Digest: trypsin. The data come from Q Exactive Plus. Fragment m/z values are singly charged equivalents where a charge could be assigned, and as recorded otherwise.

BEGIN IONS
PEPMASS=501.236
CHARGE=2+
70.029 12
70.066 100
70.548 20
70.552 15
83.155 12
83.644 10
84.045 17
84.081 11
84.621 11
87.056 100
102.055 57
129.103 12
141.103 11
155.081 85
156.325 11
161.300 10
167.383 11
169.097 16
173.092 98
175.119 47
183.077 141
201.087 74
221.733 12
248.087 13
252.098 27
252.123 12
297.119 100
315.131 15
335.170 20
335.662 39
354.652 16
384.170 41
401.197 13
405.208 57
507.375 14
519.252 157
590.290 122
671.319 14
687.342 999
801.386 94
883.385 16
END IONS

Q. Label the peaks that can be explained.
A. 70.066 = imm. P; 84.045 = imm. E-H2O; 87.056 = imm. N; 102.055 = a1+; 141.103 = int(PA-CO); 169.097 = int(PA); 173.092 = a2+; 175.119 = y1+; 183.077 = b2-H2O+; 201.087 = b2+; 297.119 = b3-H2O+; 315.131 = b3+; 335.170 = y6-H2O++; 335.662 = y6-NH3++; 401.197 = y7++; 405.208 = y3+; 519.252 = y4+; 590.290 = y5+; 687.342 = y6+; 801.386 = y7+

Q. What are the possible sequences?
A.
- EANPANTER [99%]